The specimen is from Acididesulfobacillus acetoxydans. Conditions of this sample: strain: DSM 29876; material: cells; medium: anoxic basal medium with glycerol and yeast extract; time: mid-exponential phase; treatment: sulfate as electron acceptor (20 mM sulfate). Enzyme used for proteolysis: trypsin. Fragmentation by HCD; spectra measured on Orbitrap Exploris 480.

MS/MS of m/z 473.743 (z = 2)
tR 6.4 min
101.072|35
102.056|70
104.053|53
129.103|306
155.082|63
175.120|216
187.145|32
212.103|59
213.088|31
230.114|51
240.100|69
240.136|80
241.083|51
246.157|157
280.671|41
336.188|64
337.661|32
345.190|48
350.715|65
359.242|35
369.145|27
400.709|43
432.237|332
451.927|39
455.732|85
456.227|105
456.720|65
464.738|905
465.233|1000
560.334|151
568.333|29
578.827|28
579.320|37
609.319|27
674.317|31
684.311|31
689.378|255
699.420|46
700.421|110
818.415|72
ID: QEEKWAR
Confidence in the match: 99%
Mods: none
Intensity explained: 72%
Bond coverage: 6 of 6
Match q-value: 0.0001
Protein match: succinate dehydrogenase (DEACI_2530, A0A8S0X5Q6)
Protein positions: 429-435
Taxon: Acididesulfobacillus acetoxydans
Precursor neutral mass: 945.471 Da
Residues the ladder does not order: none
Assigned peaks:
101.072|35 a1
102.056|70 imm. E
104.053|53 ?
129.103|306 ?
155.082|63 ?
175.120|216 y1
187.145|32 ?
212.103|59 ?
213.088|31 ?
230.114|51 a2
240.100|69 b2-H2O
240.136|80 ?
241.083|51 b2-NH3
246.157|157 y2
280.671|41 y4++
336.188|64 y5-H2O++
337.661|32 ?
345.190|48 y5++
350.715|65 ?
359.242|35 ?
369.145|27 b3-H2O
400.709|43 y6-H2O++
432.237|332 y3
451.927|39 ?
455.732|85 ?
456.227|105 ?
456.720|65 ?
464.738|905 precursor-H2O++
465.233|1000 precursor-NH3++
560.334|151 y4
568.333|29 ?
578.827|28 ?
579.320|37 ?
609.319|27 ?
674.317|31 ?
684.311|31 ?
689.378|255 y5
699.420|46 ?
700.421|110 ?
818.415|72 y6